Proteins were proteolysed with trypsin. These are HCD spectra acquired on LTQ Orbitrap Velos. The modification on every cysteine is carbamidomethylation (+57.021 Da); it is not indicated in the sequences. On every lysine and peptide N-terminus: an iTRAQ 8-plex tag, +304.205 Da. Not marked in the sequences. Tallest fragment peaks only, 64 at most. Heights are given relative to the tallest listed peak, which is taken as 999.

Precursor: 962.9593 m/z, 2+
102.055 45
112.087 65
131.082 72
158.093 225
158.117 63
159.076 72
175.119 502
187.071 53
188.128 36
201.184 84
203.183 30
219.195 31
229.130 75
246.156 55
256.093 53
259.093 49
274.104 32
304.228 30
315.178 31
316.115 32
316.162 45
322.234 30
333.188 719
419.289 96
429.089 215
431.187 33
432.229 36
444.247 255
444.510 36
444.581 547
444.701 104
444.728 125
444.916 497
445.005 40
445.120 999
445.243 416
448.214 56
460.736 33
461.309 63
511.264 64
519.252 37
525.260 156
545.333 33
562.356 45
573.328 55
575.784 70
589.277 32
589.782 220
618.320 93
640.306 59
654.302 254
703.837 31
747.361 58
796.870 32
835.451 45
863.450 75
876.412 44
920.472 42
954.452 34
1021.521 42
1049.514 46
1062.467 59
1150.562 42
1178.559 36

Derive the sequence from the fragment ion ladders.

Neutral mass 1923.904 Da (precursor m/z 962.9593, 2+).

Stepping through the y ions from the C-terminus, beginning from water plus a proton (19.018):
y1 175.119: +156.101 = R
y2 246.156: +71.037 = A
y3 333.188: +87.032 = S
y4 448.214: +115.026 = D
y5 519.252: +71.038 = A
y6 618.320: +99.068 = V
y7 747.361: +129.041 = E
y8 876.412: +129.051 = E
y10 1062.467: +186.055 = possibly A + D, or E + G (order not shown)
Remaining mass between the last y ion and MH+: 862.44 = a gap of unknown composition

b series, read from the N-terminus, beginning at a proton (1.007):
b1 461.309: +460.302 = R with the terminal +304.21
b ion 863.450: +402.141 = a gap of unknown composition
b ion 920.472: +57.022 = G
b ion 1049.514: +129.042 = E
b ion 1178.559: +129.045 = E

So far the sequence reads R<402.141>GEEEVADSAR, with masses in place of the unread parts.

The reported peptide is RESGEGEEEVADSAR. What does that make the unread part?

402.141 Da is ESGE, whose residues add up to 402.139.
Calculated mass 1923.908 Da; observed 1923.904 Da.

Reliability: 0.99
Assignments: y1 = 175.119, y2 = 246.156, y3 = 333.188, y4 = 448.214, y5 = 519.252, y6 = 618.320, y7 = 747.361, y8 = 876.412, y10 = 1062.467, b1 = 461.309, b5 = 863.450, b6 = 920.472, b7 = 1049.514, b7++ = 525.260, b8 = 1178.559, b8++ = 589.782, b9++ = 654.302, b10++ = 703.837, b12++ = 796.870, y1-NH3 = 158.093, y2-NH3 = 229.130, y3-H2O = 315.178, y3-NH3 = 316.162, y4-NH3 = 431.187, b2-NH3 = 573.328, a2 = 562.356, a5 = 835.451, a7 = 1021.521, a8 = 1150.562, parent-NH3++ = 954.452, int. SA-CO = 131.082, int. SA = 159.076, int. GE = 187.071, int. ESG-H2O = 256.093, int. EE = 259.093, int. ESG = 274.104, int. EGE = 316.115, imm. E = 102.055, imm. R-NH3 = 112.087